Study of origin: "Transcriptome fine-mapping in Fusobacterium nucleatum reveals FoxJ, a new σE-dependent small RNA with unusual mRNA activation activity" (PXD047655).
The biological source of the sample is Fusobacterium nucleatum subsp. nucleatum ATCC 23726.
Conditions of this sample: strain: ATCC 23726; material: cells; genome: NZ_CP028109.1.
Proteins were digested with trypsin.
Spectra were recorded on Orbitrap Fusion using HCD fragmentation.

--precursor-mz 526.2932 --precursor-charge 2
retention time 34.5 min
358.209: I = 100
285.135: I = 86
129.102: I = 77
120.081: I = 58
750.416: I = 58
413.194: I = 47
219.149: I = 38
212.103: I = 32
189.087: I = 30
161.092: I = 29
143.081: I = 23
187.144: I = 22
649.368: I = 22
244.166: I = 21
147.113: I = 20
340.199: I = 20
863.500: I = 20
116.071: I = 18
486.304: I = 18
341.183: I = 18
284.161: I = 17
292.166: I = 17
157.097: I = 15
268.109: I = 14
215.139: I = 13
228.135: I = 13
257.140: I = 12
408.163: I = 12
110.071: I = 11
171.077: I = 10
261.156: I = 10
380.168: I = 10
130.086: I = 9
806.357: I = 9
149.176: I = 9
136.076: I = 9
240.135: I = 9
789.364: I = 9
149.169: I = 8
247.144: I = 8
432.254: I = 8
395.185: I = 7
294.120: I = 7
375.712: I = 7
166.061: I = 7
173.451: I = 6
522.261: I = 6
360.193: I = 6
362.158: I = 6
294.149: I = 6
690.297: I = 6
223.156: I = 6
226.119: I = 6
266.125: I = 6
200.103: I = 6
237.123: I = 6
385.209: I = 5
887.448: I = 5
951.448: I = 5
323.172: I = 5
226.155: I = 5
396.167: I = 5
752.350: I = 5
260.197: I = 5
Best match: STITYKPNK
Confidence in the match: secure, 99%
PTMs: none
Molecular formula: C47H78N12O15
Monoisotopic mass: 1050.5710 Da
Matched intensity: 43%
Bonds covered: 7 of 8
From protein: Endonuclease GajA/Old nuclease/RecF-like AAA domain-containing protein (HMPREF0397_1965, D5RFI0)
Location: 299-307
Organism: Fusobacterium nucleatum
Observed mass: 1050.572 Da
Residues whose order the peaks leave open: S1-T2
Peak identities:
m/z 129.102: y1-H2O
m/z 130.086: y1-NH3
m/z 136.076: imm(Y)
m/z 147.113: y1
m/z 161.092: a2
m/z 171.077: b2-H2O
m/z 189.087: b2
m/z 261.156: y2
m/z 284.161: b3-H2O
m/z 340.199: y3-H2O
m/z 341.183: y3-NH3
m/z 358.209: y3
m/z 375.712: y6^2+
m/z 385.209: b4-H2O
m/z 432.254: y7^2+
m/z 486.304: y4
m/z 649.368: y5
m/z 750.416: y6
m/z 863.500: y7
Probable second peptide in the scan: VGAATEVEM(ox)K, 2+, precursor 525.76. Ions: b2 157.097, b3 228.135, y2 294.149, y4 522.261, y6 752.350, y9 951.448